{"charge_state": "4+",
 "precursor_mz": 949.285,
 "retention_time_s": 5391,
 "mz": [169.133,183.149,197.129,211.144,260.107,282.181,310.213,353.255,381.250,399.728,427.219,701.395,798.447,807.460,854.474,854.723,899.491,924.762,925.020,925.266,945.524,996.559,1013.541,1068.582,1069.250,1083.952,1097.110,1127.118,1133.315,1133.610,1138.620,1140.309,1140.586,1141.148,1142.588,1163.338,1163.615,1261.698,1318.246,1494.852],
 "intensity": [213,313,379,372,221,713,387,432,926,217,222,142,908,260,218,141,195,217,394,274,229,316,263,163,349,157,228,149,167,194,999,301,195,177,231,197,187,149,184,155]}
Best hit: VPLAPITDPQQLQLSPLKGLSLVDKENTPPALSGTR
Confidence: 90%
Backbone bonds with an ion: 11 of 35 | Measured neutral mass: 3793.111 Da | Residues the ladder does not order: V1-P2, P5-I6, T7-D8, P9-S15, P16-K25, P30-R36
Matched peaks:
169.133 a(2)
183.149 internal PL-CO
197.129 b(2)
211.144 internal PL
282.181 internal PLA
310.213 b(3)
353.255 a(4)
381.250 b(4)
399.728 y(8)++
427.219 internal PITD
701.395 y(7)
798.447 y(8)
807.460 b(8)
899.491 y(9)
996.559 y(28)+++
1013.541 y(10)
1068.582 y(30)+++
1097.110 y(21)++
1138.620 y(32)+++
1142.588 y(11)
1318.246 b(25)-NH3++

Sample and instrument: The sample was taken from Homo sapiens. Sample conditions: extract: whole proteome; method: triplex SILAC (light/medium/heavy), basic reversed-phase fractionation, Q Exactive; silac mix: light DMSO, medium lenalidomide 1 uM, heavy lenalidomide 10 uM; fraction: 06. Digestion of the proteins employed trypsin. Fragmentation technique: HCD.